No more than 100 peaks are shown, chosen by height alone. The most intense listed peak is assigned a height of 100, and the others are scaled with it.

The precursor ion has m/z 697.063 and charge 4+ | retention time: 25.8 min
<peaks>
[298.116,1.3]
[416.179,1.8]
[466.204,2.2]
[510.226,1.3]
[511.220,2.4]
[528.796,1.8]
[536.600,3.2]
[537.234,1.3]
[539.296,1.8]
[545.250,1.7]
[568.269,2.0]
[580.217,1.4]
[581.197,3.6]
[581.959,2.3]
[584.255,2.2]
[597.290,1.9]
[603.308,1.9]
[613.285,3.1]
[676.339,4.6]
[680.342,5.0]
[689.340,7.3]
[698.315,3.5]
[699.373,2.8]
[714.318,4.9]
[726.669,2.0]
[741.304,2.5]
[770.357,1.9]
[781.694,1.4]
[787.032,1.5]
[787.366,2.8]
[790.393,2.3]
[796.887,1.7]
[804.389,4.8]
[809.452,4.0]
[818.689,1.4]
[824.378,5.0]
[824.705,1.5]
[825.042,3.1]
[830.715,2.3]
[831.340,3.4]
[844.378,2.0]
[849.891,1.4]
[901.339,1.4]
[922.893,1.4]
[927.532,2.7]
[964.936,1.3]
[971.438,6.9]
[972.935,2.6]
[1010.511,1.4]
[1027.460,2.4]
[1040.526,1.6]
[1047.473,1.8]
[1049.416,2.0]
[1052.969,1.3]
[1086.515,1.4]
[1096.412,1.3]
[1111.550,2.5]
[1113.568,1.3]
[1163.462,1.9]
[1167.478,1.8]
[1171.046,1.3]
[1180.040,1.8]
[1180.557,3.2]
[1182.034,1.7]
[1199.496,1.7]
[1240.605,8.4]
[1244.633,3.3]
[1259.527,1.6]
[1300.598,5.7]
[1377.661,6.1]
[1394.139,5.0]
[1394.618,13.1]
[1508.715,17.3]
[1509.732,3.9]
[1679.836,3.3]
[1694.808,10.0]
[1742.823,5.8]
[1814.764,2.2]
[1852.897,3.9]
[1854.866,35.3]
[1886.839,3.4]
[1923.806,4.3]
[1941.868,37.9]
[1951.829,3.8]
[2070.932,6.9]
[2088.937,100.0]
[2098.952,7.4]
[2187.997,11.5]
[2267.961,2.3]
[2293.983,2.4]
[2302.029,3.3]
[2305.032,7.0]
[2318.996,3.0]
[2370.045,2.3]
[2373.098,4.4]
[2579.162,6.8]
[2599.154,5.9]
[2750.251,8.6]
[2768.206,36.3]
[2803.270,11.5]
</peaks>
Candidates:
  WQ(-17.03)EGNVFSC(+57.02)SVMHEALHNHYTQK, weak, 50%
  WQEGN(-17.03)VFSC(+57.02)SVMHEALHNHYTQK, very weak, 20%
Matched peaks under the best match:
298.116 → b2
536.600 → y13^3+
580.217 → b5-H2O
581.197 → b5-NH3
676.339 → y5
680.342 → y11-H2O^2+
689.340 → y11^2+
787.032 → y20^3+
787.366 → y20^3+ M+1
790.393 → y6
804.389 → y13^2+
844.378 → b7
971.438 → y16^2+
1040.526 → y8
1111.550 → y9
1171.046 → y20-H2O^2+
1180.040 → y20^2+
1240.605 → y10
1259.527 → b11-H2O
1377.661 → y11
1508.715 → y12
1694.808 → y14
1854.866 → y15
1941.868 → y16
2070.932 → y17-H2O
2088.937 → y17
2187.997 → y18
2302.029 → y19
2599.154 → y22

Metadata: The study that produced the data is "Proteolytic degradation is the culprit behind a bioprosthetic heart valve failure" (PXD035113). The sample comes from Homo sapiens. Protein digestion was performed with trypsin. Recorded on maXis.